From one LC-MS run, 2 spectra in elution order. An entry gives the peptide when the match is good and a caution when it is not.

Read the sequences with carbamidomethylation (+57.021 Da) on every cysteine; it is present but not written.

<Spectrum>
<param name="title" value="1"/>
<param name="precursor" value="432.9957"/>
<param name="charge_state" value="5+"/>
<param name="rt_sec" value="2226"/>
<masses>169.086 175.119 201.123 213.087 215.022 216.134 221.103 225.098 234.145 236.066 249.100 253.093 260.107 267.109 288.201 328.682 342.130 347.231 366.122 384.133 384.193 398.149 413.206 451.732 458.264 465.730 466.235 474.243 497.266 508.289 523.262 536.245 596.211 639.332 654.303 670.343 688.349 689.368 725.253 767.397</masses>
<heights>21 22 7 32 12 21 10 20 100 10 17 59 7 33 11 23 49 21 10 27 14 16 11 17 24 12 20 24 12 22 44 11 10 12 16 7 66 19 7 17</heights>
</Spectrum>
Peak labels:
y2-H2O: 216.13
y2: 234.15
int. PDE: 342.13
y3: 347.23
int. MDH: 384.13
b6²⁺: 384.19
int. EHM: 398.15
y7²⁺: 413.21
y4-H2O: 458.26
b7²⁺: 465.73
b4: 508.29
y9²⁺: 536.25
b5: 639.33
y6-H2O: 670.34
y6: 688.35
b6: 767.40
Shortlist:
  LKEHMQYCMDHPDEISK, high, 99%
PTMs: only the fixed ones | Elemental formula: C91H141N25O30S3

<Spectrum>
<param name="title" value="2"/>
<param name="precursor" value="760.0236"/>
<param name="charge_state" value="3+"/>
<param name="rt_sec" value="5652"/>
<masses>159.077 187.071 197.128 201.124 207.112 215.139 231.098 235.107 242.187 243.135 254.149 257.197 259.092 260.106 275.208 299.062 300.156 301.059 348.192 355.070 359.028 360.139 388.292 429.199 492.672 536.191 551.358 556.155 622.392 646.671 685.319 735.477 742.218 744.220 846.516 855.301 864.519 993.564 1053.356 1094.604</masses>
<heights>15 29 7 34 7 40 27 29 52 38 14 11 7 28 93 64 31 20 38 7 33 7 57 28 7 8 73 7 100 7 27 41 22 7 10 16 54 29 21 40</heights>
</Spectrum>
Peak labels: nothing assigned
Shortlist: unassigned

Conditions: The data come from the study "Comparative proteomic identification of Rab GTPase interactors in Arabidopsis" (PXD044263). Origin (species): Arabidopsis thaliana. Liquid-grown seedling roots treated with NAA; DTSSP crosslinking, microsome solubilisation in CHAPS, anti-GFP magnetic bead co-IP; short SDS-PAGE, in-gel trypsin digestion; C18 nanoLC 60 min gradient, Q Exactive HF, top-12 HCD. Conditions of this sample: strain: Col-0; material: roots; treatment: naphthyl acetic acid; dose: 5 µM; time: 3 days after treatment (17 days growth); medium: 0.3x Murashige and Skoog, 1% sucrose, liquid; extract: anti-GFP co-immunoprecipitation of crosslinked microsomes. Proteolysis was carried out with trypsin.